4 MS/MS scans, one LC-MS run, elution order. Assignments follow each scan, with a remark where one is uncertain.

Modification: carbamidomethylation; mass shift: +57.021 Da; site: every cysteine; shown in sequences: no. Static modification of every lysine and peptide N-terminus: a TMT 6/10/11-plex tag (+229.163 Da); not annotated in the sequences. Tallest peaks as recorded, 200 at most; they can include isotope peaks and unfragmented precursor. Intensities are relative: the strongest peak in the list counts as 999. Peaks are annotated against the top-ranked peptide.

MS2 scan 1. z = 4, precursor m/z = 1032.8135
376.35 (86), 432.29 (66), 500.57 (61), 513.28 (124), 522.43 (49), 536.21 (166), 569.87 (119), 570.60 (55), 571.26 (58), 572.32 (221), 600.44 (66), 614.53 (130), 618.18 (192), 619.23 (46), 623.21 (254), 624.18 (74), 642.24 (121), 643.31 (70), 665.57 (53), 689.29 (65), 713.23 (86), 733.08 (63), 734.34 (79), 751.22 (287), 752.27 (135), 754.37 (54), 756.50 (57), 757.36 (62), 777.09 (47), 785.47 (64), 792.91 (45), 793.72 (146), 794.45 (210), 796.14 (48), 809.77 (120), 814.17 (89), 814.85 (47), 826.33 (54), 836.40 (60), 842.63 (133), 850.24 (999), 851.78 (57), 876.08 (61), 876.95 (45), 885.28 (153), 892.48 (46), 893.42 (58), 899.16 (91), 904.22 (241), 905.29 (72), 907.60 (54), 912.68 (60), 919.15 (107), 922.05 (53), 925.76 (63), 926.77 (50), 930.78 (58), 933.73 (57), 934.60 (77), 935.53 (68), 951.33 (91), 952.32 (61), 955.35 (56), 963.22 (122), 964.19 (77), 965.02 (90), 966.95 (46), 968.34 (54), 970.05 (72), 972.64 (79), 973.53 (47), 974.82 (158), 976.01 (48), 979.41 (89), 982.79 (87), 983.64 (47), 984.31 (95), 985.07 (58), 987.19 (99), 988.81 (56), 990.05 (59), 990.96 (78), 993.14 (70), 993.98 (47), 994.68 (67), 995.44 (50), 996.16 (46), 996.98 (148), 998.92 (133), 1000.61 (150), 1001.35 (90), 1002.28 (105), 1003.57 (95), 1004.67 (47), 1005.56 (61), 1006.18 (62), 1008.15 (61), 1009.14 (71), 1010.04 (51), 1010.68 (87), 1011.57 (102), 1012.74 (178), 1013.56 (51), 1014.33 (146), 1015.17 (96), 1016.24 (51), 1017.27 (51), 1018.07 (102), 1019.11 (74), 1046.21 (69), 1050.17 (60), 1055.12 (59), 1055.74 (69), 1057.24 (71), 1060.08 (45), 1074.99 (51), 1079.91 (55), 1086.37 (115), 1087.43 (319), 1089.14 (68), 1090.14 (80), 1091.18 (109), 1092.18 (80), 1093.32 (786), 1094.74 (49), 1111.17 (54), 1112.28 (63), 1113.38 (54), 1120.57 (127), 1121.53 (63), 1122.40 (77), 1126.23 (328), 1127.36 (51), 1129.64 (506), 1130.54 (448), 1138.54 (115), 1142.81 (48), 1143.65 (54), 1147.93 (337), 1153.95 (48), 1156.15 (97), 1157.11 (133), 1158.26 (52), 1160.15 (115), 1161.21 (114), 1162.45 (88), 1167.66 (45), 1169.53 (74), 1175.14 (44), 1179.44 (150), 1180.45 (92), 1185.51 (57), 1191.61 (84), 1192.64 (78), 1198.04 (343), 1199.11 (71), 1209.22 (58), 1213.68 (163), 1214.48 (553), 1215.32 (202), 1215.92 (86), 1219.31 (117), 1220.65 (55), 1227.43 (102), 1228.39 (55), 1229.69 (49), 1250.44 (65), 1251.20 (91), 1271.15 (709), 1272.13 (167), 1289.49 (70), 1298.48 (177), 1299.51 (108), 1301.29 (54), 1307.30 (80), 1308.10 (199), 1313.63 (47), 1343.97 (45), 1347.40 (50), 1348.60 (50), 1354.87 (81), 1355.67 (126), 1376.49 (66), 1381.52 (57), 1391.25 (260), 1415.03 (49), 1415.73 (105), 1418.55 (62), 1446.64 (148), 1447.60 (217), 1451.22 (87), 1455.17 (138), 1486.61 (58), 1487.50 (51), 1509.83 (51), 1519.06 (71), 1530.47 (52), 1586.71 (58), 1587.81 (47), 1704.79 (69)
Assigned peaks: 536.21 y2, 623.21 y3, 751.22 y4, 850.24 y5, 963.22 y6, 1418.55 y10, 1586.71 y12, 1087.43 y15^2, 1215.92 y18^2, 1251.20 y19^2, 1308.10 y20^2, 1415.73 y22^2, 1451.22 y23^2, 571.26 b4, 642.24 b5, 713.23 b6, 814.17 b7, 1227.43 b11, 1298.48 b12, 885.28 b17^2, 1214.48 b21^2, 1355.67 b24^2, 1391.25 b25^2, 1455.17 b26^2, 1138.54 b10-18, 376.35 y1 or y4^2, 752.27 y4 13C, 964.19 y6 13C, 1228.39 b11 13C, 1299.51 b12 13C, 1587.81 y12 13C
Interpretation: QAAAAATQTIAASQNAAVSNKN(deam)PAAQQQLVQSCK
Estimated probability: 30%
Competing matches: QAAAAATQTIAASQNAAVSN(deam)KNPAAQQQLVQSCK (25%); QAAAAATQTIAASQNAAVSNKNPAAQQQLVQSCK via the M+1 peak (20%); QAAAAATQTIAASQNAAVSNKNPAAQ(deam)QQLVQSCK (5%)
Either deamidation, or the instrument picked a heavier isotope.
Neutral mass: 4127.225 Da

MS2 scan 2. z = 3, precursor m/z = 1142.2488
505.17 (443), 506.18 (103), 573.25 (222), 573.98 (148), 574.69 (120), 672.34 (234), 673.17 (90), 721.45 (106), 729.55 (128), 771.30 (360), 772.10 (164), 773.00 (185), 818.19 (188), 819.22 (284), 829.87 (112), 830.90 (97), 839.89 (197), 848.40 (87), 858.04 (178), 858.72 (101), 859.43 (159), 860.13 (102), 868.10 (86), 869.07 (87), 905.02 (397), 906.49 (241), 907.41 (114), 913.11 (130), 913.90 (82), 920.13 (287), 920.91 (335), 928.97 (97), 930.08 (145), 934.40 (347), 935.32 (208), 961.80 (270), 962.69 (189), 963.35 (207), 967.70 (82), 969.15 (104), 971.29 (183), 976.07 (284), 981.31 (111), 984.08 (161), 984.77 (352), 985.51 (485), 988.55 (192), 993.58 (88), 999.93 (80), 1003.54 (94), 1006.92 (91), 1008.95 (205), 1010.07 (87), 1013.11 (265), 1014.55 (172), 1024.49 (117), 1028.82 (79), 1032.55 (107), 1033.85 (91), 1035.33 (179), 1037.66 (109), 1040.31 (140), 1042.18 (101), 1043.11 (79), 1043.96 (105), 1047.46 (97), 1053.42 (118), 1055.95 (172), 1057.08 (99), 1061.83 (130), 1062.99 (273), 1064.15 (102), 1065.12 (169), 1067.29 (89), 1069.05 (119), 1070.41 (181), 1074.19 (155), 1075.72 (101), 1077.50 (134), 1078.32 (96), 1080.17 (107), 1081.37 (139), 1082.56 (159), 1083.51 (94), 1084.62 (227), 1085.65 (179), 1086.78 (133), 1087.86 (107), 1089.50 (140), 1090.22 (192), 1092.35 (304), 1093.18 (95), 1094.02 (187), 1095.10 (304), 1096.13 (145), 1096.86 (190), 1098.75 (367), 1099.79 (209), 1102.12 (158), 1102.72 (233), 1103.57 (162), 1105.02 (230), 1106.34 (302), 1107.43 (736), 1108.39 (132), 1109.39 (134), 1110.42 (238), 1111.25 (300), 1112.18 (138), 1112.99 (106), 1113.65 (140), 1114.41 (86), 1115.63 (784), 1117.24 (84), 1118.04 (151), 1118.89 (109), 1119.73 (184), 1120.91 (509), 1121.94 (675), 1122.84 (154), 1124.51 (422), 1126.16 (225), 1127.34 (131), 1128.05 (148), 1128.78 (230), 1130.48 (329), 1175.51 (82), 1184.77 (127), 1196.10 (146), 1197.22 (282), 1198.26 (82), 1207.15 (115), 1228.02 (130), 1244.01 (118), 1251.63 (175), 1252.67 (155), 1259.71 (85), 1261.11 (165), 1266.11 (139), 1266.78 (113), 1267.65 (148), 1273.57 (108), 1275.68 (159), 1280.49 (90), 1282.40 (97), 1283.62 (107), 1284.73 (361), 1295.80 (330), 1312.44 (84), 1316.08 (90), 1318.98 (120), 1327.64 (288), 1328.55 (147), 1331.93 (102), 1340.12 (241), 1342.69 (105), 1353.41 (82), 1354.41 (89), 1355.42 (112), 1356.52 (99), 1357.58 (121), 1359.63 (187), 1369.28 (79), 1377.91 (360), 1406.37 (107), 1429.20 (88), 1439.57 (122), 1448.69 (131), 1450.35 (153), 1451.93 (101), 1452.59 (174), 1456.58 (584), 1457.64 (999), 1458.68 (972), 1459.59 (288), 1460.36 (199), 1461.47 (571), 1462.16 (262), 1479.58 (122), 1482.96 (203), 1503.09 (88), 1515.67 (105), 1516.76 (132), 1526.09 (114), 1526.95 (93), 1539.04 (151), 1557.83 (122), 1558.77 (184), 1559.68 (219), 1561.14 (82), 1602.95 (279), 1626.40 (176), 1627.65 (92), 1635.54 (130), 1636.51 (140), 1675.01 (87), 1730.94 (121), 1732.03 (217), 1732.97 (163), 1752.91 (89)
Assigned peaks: 505.17 y2, 1084.62 y18^2, 1128.05 y19^2, 1327.64 y23^2, 573.25 b3, 672.34 b4, 771.30 b5, 934.40 b17^2, 1196.10 b21^2, 984.77 y16^2 or b18^2, 1439.57 y10-18 or b12-18, 1457.64 b12 or y10, 506.18 y2 13C, 673.17 b4 13C, 772.10 b5 13C
Interpretation: TLEVVSPSQSVTGSAGHTPYYQ(deam)SPTDEK
Estimated probability: 60%
Competing matches: TLEVVSPSQSVTGSAGHTPYYQSPTDEK via the M+1 peak (20%)
Either deamidation, or the instrument picked a heavier isotope.
Neutral mass: 3423.725 Da

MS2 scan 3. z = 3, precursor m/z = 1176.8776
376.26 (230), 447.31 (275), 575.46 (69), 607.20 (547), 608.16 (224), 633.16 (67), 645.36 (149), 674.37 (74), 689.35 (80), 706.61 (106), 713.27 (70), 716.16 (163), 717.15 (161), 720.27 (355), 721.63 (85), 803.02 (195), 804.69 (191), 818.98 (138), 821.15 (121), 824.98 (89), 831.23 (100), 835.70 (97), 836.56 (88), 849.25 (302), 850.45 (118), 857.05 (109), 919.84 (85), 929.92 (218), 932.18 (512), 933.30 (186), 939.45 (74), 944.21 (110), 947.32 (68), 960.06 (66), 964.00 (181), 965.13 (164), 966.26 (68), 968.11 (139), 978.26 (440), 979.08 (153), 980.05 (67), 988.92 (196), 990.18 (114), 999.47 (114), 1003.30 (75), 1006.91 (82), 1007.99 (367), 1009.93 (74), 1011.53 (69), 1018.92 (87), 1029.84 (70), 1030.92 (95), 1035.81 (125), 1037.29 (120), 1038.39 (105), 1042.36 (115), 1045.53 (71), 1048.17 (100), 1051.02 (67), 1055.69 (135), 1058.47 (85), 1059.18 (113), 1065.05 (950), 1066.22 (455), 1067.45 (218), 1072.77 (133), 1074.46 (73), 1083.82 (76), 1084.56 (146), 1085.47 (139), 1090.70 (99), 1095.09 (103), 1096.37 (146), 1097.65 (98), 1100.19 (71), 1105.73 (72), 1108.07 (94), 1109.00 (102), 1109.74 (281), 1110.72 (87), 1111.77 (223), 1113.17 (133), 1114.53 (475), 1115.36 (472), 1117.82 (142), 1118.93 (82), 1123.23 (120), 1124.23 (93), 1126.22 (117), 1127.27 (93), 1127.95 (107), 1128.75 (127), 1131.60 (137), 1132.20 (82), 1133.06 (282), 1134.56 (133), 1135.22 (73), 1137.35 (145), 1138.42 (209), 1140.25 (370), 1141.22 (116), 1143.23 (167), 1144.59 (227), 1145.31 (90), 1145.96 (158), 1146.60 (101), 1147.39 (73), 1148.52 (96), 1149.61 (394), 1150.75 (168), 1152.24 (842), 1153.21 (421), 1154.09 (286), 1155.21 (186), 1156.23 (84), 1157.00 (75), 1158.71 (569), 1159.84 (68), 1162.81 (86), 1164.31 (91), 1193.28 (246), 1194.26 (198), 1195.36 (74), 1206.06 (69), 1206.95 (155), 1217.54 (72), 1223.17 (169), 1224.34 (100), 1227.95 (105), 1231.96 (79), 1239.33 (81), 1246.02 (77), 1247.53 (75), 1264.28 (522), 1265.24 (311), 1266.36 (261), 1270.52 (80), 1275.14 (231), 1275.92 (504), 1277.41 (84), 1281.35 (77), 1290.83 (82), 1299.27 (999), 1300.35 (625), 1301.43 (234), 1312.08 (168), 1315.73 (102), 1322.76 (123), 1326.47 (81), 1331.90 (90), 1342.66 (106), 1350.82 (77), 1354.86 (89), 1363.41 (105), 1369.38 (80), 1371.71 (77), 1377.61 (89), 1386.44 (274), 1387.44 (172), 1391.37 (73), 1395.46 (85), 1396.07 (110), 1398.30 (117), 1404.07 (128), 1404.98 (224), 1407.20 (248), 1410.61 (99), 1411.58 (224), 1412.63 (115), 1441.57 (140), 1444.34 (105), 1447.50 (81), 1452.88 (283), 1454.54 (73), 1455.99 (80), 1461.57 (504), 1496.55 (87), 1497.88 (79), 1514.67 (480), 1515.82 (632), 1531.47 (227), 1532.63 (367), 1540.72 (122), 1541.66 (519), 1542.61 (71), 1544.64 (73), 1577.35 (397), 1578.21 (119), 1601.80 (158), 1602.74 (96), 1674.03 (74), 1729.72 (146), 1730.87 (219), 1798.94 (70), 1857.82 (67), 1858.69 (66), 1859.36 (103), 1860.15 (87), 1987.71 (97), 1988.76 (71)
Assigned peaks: 607.20 y3, 720.27 y4, 849.25 y5, 978.26 y6, 1065.05 y7, 1193.28 y8, 1264.28 y9, 1411.58 y10, 1007.99 y15^2, 1270.52 y19^2, 1363.41 y21^2, 1407.20 y22^2, 716.16 b5, 803.02 b6, 932.18 b7, 1152.24 b9, 1386.44 b11, 1514.67 b12, 1059.18 b17^2, 1133.06 b18^2, 1275.92 b21^2, 1404.98 b23^2, 1461.57 b24^2, 1541.66 b25^2, 1577.35 b26^2, 831.23 y5-18, 1135.22 b9-17, 1281.35 b10-18, 1369.38 b11-17, 1532.63 b25-18^2, 1299.27 b10 or y20^2, 608.16 y3 13C, 850.45 y5 13C, 933.30 b7 13C, 979.08 y6 13C, 1066.22 y7 13C, 1153.21 b9 13C, 1194.26 y8 13C, 1265.24 y9 13C, 1387.44 b11 13C, 1412.63 y10 13C
Interpretation: EGTQASEGYFSQSQ(deam)EEEFAQSEELCAK
Estimated probability: 45%
Competing matches: EGTQASEGYFSQ(deam)SQEEEFAQSEELCAK (15%); EGTQASEGYFSQSQEEEFAQSEELCAK via the M+1 peak (10%); EGTQ(deam)ASEGYFSQSQEEEFAQSEELCAK (10%)
Neutral mass: 3527.611 Da

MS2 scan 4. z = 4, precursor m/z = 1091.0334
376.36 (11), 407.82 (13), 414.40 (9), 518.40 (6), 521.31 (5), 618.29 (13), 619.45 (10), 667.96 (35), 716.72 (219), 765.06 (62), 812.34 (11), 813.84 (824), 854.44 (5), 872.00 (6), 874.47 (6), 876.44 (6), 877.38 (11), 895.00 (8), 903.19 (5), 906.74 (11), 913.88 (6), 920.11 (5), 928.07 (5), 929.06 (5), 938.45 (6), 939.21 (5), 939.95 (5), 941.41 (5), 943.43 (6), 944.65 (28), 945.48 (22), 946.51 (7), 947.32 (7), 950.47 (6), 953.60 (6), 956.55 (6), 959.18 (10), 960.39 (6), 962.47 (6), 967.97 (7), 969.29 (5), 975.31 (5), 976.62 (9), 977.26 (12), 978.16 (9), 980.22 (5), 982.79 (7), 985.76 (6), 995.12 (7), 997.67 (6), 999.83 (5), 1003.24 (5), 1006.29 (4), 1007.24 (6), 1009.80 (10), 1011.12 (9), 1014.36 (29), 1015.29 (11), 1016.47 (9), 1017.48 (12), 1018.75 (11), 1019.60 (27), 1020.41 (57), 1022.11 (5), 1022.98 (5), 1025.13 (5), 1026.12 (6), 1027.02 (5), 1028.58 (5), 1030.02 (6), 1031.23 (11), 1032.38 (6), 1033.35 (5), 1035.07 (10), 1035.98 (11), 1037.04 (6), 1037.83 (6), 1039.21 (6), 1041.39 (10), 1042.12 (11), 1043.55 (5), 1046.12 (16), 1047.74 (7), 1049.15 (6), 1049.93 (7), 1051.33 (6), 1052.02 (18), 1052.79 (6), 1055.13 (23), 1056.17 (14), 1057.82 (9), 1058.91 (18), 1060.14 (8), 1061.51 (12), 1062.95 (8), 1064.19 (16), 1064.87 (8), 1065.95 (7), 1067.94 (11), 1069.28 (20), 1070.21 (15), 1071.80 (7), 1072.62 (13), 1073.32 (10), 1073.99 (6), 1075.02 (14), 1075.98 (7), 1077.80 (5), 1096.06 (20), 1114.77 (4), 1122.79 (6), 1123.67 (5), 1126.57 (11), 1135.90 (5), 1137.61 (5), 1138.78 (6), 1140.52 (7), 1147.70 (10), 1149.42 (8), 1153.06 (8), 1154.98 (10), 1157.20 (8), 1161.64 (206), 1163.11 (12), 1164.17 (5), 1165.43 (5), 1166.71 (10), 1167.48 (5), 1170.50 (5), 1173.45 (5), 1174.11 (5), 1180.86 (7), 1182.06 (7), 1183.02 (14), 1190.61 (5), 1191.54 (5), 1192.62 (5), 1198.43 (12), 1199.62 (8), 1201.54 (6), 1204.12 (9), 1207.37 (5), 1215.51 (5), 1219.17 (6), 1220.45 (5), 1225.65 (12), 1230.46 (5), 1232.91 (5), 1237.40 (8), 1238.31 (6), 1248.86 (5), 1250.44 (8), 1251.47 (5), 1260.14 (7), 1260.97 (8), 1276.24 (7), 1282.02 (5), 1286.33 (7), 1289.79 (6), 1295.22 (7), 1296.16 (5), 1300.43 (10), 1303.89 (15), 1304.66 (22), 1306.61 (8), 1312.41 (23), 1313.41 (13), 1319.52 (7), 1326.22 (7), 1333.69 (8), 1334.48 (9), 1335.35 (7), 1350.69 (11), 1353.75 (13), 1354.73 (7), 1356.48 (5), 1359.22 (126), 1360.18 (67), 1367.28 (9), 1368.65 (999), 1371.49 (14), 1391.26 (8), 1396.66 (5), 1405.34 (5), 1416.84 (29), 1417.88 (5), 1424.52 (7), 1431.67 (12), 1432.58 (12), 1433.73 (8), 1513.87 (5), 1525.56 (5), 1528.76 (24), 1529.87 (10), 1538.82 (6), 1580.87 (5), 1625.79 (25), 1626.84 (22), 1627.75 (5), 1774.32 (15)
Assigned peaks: 667.96 y9^2, 716.72 y10^2, 1528.76 y11, 765.06 y11^2, 1625.79 y12, 813.84 y12^2, 1020.41 y16^2, 1055.13 y26^3, 1312.41 b11, 1014.36 b18^2, 1161.64 b20^2, 1416.84 b25^2, 1359.22 b24-18^2, 1313.41 b11 13C, 1529.87 y11 13C, 1626.84 y12 13C
Interpretation: AAEAAASAYYNPGNPHNVYMPTSQPPPPPYYPPEDK via the M+1 peak
Estimated probability: 70%
Competing matches: AAEAAASAYYNPGNPHNVYMPTSQ(deam)PPPPPYYPPEDK (5%)
Neutral mass: 4360.104 Da (M+1 peak)

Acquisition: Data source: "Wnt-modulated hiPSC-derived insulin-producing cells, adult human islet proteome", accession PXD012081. The sample derives from Homo sapiens. Sample conditions: run type: fraction series; material: hiPSC-derived pancreatic endocrine cells and adult pancreatic islets (mixed in TMT pool); extract: basic pH reversed-phase peptide fraction. Cleaved with trypsin. For these measurements the instrument was Orbitrap Fusion and fragmentation was done by CID. Fragment m/z values are accurate only to about 0.5.